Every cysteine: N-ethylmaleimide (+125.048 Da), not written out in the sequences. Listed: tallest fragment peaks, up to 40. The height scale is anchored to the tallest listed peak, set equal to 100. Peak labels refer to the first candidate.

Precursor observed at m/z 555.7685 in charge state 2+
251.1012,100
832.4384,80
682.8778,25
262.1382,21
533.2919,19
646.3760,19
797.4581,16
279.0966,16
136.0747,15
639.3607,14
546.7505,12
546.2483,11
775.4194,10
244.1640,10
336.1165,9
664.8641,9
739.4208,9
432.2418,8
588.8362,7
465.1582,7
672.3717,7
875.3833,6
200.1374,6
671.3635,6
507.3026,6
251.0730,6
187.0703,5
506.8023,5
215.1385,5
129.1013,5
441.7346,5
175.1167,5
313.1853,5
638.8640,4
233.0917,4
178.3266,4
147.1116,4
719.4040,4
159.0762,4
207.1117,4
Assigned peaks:
129.1013 → y1-H2O
136.0747 → immonium Y
147.1116 → y1
159.0762 → int. TG
187.0703 → int. GE
215.1385 → int. LT
251.1012 → a2
262.1382 → y2
279.0966 → b2
336.1165 → b3
432.2418 → y4
465.1582 → b4
533.2919 → y5
646.3760 → y6
775.4194 → y7
832.4384 → y8
What it could be:
1) DYGELTGLN[Deamidated]K, 0.99
Modified residues: deamidation on N9
Calculated mass: 1109.5241 Da
Mass error: -1.5 ppm
Neutral mass: 1109.522 Da
Residues the ladder does not order: D1-Y2, G7-L8

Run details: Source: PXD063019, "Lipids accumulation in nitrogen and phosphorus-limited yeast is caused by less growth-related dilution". Species in the dataset: Yarrowia lipolytica and Rhodotorula toruloides. Recorded for this sample: strain: IFO0880; material: cells; method: label-free data-dependent acquisition, Orbitrap Fusion Lumos. Protein digestion was performed with trypsin. Dissociation method: HCD.